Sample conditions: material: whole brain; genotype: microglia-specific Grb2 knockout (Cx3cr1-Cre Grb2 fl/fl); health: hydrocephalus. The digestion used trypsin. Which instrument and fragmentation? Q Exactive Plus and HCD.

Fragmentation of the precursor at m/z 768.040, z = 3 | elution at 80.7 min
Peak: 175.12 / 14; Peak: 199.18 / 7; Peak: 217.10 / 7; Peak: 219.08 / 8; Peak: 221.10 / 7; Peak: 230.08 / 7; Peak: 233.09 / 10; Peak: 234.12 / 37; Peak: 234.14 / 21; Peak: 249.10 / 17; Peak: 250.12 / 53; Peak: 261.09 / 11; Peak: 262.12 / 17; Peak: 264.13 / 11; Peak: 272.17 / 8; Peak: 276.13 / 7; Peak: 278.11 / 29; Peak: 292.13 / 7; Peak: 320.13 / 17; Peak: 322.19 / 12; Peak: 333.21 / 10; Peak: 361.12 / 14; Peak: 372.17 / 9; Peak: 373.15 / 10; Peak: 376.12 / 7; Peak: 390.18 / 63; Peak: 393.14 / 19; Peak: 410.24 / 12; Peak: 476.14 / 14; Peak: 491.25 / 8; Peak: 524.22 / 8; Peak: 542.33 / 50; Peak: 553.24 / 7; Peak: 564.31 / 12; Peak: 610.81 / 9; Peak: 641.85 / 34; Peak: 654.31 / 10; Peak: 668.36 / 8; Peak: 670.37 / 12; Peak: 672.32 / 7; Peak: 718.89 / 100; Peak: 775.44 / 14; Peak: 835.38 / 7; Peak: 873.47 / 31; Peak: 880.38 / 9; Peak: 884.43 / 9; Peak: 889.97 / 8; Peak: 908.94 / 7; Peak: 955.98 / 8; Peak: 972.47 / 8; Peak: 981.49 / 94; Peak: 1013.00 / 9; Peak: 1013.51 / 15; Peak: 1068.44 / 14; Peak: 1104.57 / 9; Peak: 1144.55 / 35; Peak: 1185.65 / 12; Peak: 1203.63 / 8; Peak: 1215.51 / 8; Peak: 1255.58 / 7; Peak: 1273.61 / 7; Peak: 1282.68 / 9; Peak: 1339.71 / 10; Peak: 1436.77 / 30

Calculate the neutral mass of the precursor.
2301.098 Da, the result of (m/z minus 1.00728) times 3.

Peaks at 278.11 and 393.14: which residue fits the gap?
The step is 115.03; aspartate (D) has residue mass 115.03 and matches it.

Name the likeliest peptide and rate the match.
NYDMNDLPGPPSKPQVTDVSK, probability 99%

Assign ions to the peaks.
718.89 = y14^2, 250.12 = a2, 641.85 = y12^2, 873.47 = y8, 1436.77 = y14, 278.11 = b2, 234.14 = y2, 393.14 = b3, 1013.51 = y19^2 iso1, 775.44 = y15^2, 476.14 = int DMND, 361.12 = int DMN, 670.37 = y13^2, 1185.65 = y11, 564.31 = int PGPPSK, 410.24 = int PPSK, 261.09 = b2-NH3, 1339.71 = y13, 333.21 = y3, 1013.00 = y19^2, 889.97 = y17^2, 376.12 = b3-NH3

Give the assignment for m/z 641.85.
m/z 641.85 represents y12^2, namely the last 12 residues (PPSKPQVTDVSK), charge 2+.

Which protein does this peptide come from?
Roundabout homolog 2 (Robo2, Q7TPD3), residues 519 to 539.